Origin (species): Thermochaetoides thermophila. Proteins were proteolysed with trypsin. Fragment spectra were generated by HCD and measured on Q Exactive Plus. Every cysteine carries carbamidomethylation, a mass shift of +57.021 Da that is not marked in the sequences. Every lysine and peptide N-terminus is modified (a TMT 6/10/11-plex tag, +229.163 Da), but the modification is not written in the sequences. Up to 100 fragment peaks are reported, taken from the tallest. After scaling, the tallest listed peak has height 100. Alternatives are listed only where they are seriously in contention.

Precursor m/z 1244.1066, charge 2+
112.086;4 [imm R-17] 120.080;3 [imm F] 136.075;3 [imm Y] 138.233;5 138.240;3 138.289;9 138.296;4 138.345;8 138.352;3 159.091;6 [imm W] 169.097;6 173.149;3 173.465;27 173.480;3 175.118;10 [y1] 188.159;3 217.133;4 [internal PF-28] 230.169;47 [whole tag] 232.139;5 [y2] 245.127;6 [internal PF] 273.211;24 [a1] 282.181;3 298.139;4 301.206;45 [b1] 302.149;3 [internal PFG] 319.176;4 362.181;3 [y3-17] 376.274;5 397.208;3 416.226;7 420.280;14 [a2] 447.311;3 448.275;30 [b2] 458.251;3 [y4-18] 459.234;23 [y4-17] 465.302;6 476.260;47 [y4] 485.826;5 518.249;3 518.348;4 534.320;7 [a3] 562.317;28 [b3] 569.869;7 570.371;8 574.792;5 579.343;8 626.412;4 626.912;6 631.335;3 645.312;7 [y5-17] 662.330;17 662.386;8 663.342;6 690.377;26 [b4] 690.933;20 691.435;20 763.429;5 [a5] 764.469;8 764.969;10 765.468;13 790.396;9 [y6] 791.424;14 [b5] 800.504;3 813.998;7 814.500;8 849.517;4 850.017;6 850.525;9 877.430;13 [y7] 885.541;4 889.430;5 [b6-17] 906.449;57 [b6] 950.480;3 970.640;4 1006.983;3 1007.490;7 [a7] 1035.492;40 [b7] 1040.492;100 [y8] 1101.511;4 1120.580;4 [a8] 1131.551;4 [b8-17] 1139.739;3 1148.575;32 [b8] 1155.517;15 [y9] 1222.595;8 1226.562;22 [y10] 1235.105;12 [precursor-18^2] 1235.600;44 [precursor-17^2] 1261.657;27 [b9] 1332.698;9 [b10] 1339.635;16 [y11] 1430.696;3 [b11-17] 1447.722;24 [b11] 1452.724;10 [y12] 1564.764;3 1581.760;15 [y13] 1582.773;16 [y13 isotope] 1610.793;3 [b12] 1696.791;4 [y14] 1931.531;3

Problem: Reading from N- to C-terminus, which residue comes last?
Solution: Residue: arginine (R).

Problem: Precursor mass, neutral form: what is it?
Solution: First m/z − 1.00728, then × 2: 2486.199 Da.

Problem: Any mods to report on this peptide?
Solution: Negative.

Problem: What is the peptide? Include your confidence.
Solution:
1. AFNQTDELLADYSQWPFGR | near certain

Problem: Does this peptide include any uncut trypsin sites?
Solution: Zero.